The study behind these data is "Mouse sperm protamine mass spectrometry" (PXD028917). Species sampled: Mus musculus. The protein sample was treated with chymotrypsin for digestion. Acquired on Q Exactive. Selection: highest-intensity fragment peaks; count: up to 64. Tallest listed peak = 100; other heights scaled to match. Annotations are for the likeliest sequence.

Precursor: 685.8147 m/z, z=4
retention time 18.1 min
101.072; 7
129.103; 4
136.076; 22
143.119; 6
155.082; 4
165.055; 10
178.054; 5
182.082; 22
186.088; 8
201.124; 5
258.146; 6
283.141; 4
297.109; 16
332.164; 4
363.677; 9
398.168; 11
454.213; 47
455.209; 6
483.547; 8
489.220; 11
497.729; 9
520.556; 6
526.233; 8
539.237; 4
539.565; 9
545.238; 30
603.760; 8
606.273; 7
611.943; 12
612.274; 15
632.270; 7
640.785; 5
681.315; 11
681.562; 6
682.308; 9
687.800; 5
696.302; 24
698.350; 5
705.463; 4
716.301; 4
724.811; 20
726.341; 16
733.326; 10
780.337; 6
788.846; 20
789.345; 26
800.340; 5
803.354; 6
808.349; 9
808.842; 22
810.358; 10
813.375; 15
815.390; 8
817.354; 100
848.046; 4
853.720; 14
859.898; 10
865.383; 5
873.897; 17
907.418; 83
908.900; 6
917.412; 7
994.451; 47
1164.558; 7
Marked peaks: 101.07: imm(Q); 136.08: imm(Y); 155.08: b2; 182.08: y1; 186.09: internal GQ; 201.12: internal LS; 258.15: internal GLS; 283.14: b3; 297.11: y2; 398.17: b4; 454.21: y7++; 483.55: b13+++; 489.22: y8-NH3++; 497.73: y8++; 526.23: b14+++; 545.24: b15+++; 603.76: b10++; 611.94: b17+++; 612.27: b17+++ M+1; 632.27: b11++; 681.32: y5; 681.56: parent-NH3++++; 696.30: b12++; 716.30: b13-NH3++; 724.81: b13++; 726.34: internal PERVED; 780.34: b14-NH3++; 788.85: b14++; 789.35: b14++ M+1; 808.35: b15-H2O++; 808.84: b15-NH3++; 810.36: y6; 817.35: b15++; 853.72: b23+++; 865.38: b16-NH3++; 873.90: b16++; 907.42: y7; 908.90: b17-NH3++; 917.41: b17++; 994.45: y8; 1164.56: y10
Leading candidate: PGQDHEREEQGQGQGLSPERVEDY
Estimated confidence: firm
Lower-ranked matches: none in contention
Modifications: none
Calculated mass: 2739.2121 Da
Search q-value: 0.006
Protein: Protamine-2 (Prm2, P07978)
Species: Mus musculus
Observed mass: 2739.230 Da
Peptide ends: one end was not made by the enzyme
Residues the ladder does not order: P1-G2, H5-Q10, R20-E22